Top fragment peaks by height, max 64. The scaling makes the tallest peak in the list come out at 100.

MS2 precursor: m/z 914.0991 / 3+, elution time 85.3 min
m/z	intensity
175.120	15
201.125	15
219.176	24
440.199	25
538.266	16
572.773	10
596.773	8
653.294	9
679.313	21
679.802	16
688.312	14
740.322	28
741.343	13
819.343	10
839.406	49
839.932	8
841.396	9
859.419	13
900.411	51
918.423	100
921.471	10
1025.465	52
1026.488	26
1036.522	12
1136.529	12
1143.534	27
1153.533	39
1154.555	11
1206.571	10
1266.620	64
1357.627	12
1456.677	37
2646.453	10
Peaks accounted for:
175.120,y1+ +R
538.266,y4+ +FSE
653.294,y5+ +D
740.322,y6+ +S
839.406,y7+ +V
1025.465,y8+ +W
1153.533,y9+ +Q
1266.620,y10+ +I
819.343,b6+
918.423,b7+ +V
1143.534,b10+ +PAG
688.312,b12++ +MT
900.411,b7-H2O+
1357.627,b12-H2O+
679.313,b12-H2O++
1456.677,b13-H2O+
201.125,int TV
Top hit: SWSH[Carbamidomethyl]YTVPAGMTVIQWVSDFSER
ID confidence: 35%
Lower-ranked matches: [Carbamidomethyl]-SWSHYTVPAGMTVIQWVSDFSER 25%
Precursor neutral mass: 2739.275 Da

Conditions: Sample: Homo sapiens. Sample conditions: material: laser-microdissected glomeruli (FFPE kidney biopsy); clinical group: C3 glomerulonephritis. Protease for the digest: trypsin.